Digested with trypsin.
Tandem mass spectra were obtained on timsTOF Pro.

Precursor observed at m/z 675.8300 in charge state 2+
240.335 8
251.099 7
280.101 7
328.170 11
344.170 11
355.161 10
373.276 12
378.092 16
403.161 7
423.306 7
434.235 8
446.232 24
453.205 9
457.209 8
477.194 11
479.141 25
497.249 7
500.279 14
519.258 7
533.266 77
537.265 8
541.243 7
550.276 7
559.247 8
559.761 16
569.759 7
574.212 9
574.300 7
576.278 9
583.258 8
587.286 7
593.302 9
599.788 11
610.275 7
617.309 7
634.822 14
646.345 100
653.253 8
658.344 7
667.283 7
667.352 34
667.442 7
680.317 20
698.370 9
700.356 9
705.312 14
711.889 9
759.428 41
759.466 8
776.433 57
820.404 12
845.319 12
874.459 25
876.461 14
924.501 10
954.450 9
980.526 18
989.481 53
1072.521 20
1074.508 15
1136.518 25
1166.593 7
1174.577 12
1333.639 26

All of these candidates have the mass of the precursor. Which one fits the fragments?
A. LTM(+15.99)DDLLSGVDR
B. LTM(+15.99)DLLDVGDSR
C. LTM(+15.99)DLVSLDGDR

Which one? A, LTM(+15.99)DDLLSGVDR.

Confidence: confident
What each peak is: y6 = 646.345, y5 = 533.266, y9 = 989.481, y7 = 759.428, y10 = 1136.518, internal TM(+15.99)DD = 479.141, y8 = 874.459, y4 = 446.232, y10-CH4SO = 1072.521, y10-H2O++ = 559.761, internal M(+15.99)DD = 378.092, b6 = 705.312, b4 = 477.194, b5-H2O = 574.212, y11-H2O++ = 610.275